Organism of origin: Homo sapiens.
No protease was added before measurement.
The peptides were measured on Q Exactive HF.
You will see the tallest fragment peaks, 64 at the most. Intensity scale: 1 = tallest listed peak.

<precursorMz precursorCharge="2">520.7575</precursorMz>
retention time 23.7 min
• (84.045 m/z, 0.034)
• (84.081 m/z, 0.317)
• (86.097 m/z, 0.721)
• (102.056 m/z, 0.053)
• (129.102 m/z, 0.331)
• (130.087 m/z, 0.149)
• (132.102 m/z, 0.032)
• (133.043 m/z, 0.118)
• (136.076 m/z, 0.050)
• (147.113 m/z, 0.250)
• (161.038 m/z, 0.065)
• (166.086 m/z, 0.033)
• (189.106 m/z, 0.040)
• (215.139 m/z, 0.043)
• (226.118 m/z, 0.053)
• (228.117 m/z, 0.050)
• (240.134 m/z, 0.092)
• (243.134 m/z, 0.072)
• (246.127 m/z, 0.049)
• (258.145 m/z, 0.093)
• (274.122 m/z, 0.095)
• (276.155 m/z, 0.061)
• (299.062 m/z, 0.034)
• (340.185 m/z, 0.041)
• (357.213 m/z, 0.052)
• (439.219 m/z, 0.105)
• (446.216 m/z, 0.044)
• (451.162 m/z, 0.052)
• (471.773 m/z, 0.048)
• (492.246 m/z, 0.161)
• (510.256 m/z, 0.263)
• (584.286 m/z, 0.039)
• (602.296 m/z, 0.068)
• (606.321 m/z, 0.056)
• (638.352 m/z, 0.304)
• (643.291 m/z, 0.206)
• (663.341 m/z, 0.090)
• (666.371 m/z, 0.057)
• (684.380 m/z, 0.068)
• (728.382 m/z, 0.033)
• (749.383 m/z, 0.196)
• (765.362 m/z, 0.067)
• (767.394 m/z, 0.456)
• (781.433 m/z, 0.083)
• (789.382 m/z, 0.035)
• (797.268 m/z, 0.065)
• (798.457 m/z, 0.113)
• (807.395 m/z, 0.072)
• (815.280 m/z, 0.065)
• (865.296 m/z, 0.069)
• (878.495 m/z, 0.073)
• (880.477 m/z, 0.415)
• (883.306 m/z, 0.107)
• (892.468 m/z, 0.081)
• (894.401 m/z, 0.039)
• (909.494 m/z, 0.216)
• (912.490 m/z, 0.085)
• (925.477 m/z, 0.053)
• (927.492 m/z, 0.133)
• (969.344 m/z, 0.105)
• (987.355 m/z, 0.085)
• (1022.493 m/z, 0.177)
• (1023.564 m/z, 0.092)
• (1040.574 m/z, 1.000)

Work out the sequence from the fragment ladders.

For precursor m/z 520.7575 and charge 2+: neutral mass 1039.500 Da.

y series read C-terminus first; origin at water plus a proton (19.018):
y1 147.113: +128.095 = K
y2 276.155: +129.042 = E
y3 439.219: +163.064 = Y
y4 510.256: +71.037 = A
y5 638.352: +128.096 = K
y6 767.394: +129.042 = E
y7 880.477: +113.083 = L/I
Gap between the last y ion and the whole peptide (MH+): 160.03 = a gap consistent with C + G

b series (read from the N-terminus; start 1.007, a proton):
b2 161.038: +160.031 = a gap consistent with C + G
b3 274.122: +113.084 = L/I
b(n) 602.296: +328.174 = a stretch of undetermined residues
b(n) 765.362: +163.066 = Y
b(n) 894.401: +129.039 = E
(MH+ - H2O) less the final b ion: 128.10 = K

Putting the steps together: [160.031 Da]LEKAYEK. This is not a full sequence. I and L are not distinguished.

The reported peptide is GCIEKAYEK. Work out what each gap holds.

160.031: GC, 160.031 by calculation
Peptide mass: 1039.501 Da (calculated).

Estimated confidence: 99%
Fragment matches: 84.045 Imm-E-H2O, 84.081 Imm-K-NH3, 86.097 Imm-L/I, 102.056 Imm-E, 129.102 y(1)-H2O, 130.087 y(1)-NH3, 133.043 a(2), 136.076 Imm-Y, 147.113 y(1), 161.038 b(2), 215.139 int(IE-CO), 243.134 int(IE), 246.127 a(3), 258.145 y(2)-H2O, 274.122 b(3), 276.155 y(2), 439.219 y(3), 492.246 y(8)^2, 510.256 y(4), 584.286 b(6)-H2O, 602.296 b(6), 638.352 y(5), 749.383 y(6)-H2O, 765.362 b(7), 767.394 y(6), 880.477 y(7), 894.401 b(8)